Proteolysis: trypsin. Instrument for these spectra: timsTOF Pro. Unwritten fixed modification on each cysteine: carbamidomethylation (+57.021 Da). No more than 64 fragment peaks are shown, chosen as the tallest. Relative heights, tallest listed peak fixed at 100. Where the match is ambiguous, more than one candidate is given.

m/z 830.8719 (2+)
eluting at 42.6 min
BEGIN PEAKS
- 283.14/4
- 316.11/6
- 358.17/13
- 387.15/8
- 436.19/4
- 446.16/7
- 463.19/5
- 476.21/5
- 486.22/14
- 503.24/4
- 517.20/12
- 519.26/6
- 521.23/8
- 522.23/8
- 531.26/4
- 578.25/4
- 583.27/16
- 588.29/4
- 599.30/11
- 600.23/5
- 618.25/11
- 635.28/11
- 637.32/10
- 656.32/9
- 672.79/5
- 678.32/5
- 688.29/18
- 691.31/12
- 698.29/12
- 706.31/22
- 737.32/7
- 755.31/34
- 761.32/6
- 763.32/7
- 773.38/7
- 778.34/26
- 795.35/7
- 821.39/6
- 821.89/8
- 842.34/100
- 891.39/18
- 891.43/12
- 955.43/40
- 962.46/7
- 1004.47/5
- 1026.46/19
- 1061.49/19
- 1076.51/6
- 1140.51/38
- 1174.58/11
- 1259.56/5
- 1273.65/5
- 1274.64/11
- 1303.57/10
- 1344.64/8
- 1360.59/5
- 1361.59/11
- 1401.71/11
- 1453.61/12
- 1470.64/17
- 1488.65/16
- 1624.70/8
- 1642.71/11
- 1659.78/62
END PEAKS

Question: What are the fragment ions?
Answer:
283.14  b3-18
358.17  b4
436.19  y3
463.19  QGYN internal
521.23  b5
583.27  y4
618.25  b6-17
635.28  b6
678.32  a7
691.31  y6-64
698.29  y5
706.31  b7
755.31  y6
778.34  y7-64
795.35  y14^2+
842.34  y7
891.43  y8-64
955.43  y8
962.46  y9-64
1026.46  y9
1076.51  y10-64
1140.51  y10
1303.57  y11
1360.59  y12
1470.64  y13-18
1488.65  y13

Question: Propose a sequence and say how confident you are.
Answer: ATQGYNALSGDFM(ox)NR, probability 99%

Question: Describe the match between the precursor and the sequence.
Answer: The theoretical value, m/z 830.8728, yields a relative error of -1.1 ppm.

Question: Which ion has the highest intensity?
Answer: The annotation at m/z 842.34 is y7, which stands for the last 7 residues (SGDFMNR), charge 1+.